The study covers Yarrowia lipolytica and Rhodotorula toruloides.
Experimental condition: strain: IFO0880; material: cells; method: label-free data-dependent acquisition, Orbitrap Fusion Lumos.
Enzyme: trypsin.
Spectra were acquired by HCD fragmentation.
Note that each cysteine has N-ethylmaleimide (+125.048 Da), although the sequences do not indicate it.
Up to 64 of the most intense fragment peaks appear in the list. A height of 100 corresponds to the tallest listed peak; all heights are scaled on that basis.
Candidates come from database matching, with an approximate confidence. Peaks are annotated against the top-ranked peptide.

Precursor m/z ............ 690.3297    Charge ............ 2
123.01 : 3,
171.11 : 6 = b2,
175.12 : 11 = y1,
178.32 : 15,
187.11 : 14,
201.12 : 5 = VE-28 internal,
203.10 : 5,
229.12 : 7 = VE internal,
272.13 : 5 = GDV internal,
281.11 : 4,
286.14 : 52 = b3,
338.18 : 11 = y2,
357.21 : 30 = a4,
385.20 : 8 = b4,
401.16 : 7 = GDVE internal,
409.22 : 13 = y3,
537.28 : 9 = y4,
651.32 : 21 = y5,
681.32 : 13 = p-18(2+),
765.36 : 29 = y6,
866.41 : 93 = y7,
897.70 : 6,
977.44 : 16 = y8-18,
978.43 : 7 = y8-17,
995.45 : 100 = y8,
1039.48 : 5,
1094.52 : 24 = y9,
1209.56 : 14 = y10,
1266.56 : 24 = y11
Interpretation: LGDVETNNQAYR (prob. 99%)
Monoisotopic mass: 1378.6477 Da | Precursor error: -2.1 ppm | Cleavages seen: 11 of 11 | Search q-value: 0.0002 | Protein's organism: Rhodotorula toruloides